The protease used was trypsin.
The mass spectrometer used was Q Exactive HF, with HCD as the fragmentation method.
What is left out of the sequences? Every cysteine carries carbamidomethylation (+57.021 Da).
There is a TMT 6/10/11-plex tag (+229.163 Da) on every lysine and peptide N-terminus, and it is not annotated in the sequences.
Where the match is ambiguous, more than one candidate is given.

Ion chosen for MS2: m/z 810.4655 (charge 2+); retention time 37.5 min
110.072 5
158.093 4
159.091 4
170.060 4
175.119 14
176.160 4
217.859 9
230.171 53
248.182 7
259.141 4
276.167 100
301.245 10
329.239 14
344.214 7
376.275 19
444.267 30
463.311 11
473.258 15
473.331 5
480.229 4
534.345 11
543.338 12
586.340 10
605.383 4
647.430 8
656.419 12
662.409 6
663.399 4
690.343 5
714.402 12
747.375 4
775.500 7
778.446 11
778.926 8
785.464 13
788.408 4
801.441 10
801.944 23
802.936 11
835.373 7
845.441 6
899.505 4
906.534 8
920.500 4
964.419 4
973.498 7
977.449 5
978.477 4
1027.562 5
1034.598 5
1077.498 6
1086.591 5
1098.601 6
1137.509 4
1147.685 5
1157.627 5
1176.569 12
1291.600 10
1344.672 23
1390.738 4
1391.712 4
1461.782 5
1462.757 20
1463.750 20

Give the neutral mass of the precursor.
1618.916 Da, the result of (m/z minus 1.00728) times 2.

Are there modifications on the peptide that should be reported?
No, none to report.

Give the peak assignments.
- y1, 376.28
- y2, 463.31
- y3, 534.35
- y4, 647.43
- y5, 775.50
- y6, 906.53
- y7, 1034.60
- y8, 1147.69
- b1, 344.21
- b2, 473.26
- b3, 586.34
- b4, 714.40
- b5, 845.44
- b6, 973.50
- b7, 1086.59
- b8, 1157.63
- precursor-NH3²⁺, 801.94
- tag ion, 230.17

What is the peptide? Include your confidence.
NELQMQLASK
Probability correct: 99%

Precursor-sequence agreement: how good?
The deviation from the calculated m/z of 810.4632 is +2.9 ppm.